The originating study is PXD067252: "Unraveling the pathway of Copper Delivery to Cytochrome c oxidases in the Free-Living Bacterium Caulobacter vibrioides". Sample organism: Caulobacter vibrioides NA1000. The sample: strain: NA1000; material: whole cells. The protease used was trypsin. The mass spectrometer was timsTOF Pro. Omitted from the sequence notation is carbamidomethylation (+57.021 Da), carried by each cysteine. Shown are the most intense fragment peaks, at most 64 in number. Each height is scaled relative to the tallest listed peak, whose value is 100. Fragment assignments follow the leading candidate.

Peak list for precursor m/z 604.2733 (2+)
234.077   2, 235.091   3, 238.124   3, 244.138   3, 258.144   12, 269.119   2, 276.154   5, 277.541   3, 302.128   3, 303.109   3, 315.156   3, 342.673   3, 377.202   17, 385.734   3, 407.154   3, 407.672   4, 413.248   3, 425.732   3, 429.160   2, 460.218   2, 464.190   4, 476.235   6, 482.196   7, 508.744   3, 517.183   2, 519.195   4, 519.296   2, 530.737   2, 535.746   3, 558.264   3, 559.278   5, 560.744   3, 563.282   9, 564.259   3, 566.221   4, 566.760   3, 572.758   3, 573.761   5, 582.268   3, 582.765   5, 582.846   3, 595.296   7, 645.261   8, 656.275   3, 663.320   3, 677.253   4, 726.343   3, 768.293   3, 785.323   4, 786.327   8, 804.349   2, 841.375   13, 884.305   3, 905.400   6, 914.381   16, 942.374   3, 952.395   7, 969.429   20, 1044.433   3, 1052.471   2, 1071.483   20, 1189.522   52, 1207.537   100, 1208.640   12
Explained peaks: 276.15 (y2 +EK); 377.20 (y3 +T); 563.28 (y4 +W); 726.34 (y5 +Y); 841.38 (y6 +D); 969.43 (y7 +Q); 535.75 (y8 2+ +T); 482.20 (b4); 645.26 (b5 +Y); 258.14 (y2-H2O); 952.40 (y7-NH3); 1052.47 (y8-H2O); 464.19 (b4-H2O); 914.38 (b7-H2O); 1207.54 (p); 407.15 (QDY internal); 566.22 (DYWT internal)
Interpretation: HTQDYWTEK
Estimated confidence: almost certain
Formula: C54H74N14O18 | Error: +1.2 ppm | Intensity explained: 50% | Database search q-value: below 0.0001 | Source protein: Cyclohexanone monooxygenase (CCNA_01410, A0A0H3C9A6) | Precursor neutral mass: 1206.532 Da